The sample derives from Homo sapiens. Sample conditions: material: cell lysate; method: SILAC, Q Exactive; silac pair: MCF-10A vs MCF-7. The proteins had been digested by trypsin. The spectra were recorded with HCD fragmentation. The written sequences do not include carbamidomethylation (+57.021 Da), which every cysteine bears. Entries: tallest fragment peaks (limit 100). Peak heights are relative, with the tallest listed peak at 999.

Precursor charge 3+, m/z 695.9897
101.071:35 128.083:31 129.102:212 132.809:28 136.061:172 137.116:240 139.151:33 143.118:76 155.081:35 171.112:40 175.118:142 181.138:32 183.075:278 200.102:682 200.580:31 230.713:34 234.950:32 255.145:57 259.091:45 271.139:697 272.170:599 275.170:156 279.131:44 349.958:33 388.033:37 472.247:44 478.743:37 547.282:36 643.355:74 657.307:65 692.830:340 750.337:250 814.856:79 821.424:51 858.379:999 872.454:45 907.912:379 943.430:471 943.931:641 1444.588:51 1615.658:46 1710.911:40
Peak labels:
101.071 → immonium Q
143.118 → int. AV-CO
171.112 → int. AV
175.118 → y1
183.075 → b2-NH3
200.102 → b2
255.145 → y2-NH3
271.139 → b3
272.170 → y2
472.247 → y4
478.743 → y9^2+
657.307 → y13^2+
692.830 → y14^2+
750.337 → y15^2+
814.856 → y16^2+
858.379 → y17^2+
907.912 → y18^2+
943.430 → y19^2+
943.931 → y19^2+ iso1
Candidate: AQAVSEDAGGNEGRAAEAEPR as its M+1 isotope
Confidence: 90%
Modifications: none
Molecular formula: C82H133N29O35
Bonds covered: 11 of 20
Protein's organism: Homo sapiens
Observed mass: 2084.947 Da (M+1 peak)
Order not fixed by the main ion series: A1-Q2, G9-E12, G13-E17, A18-E19